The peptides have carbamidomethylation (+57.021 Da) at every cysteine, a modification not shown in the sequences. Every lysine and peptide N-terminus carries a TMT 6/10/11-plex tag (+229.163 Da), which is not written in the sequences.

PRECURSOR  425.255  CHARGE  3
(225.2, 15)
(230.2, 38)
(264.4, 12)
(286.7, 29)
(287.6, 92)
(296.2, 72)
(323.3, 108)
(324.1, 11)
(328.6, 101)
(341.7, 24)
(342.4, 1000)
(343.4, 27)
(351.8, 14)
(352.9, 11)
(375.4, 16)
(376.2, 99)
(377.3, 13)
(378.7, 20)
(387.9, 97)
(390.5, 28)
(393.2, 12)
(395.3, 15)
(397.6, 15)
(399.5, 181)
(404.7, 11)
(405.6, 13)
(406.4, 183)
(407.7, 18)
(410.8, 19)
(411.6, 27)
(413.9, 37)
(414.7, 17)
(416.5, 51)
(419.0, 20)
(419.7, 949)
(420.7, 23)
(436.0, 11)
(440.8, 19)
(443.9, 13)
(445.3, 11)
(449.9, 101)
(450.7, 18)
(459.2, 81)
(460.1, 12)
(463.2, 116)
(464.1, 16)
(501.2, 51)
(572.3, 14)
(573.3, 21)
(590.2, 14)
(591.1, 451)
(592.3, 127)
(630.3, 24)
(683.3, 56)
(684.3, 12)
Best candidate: LQPDQSK (80%)
Assigned peaks: y3²⁺ at 296.2 | b4²⁺ at 342.4 | y1 at 376.2 | y1 isotope at 377.3 | b5²⁺ at 406.4 | b6²⁺ at 449.9 | y2 at 463.2 | y2 isotope at 464.1 | y3-H2O at 573.3 | y3 at 591.1 | y3 isotope at 592.3 | b4 at 683.3 | b4 isotope at 684.3

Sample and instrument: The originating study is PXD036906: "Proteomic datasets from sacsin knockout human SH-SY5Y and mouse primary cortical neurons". Sample from Mus musculus. The enzyme used for digestion was trypsin. How were the ions fragmented? By CID. Expect fragment mass errors of up to 0.5 m/z.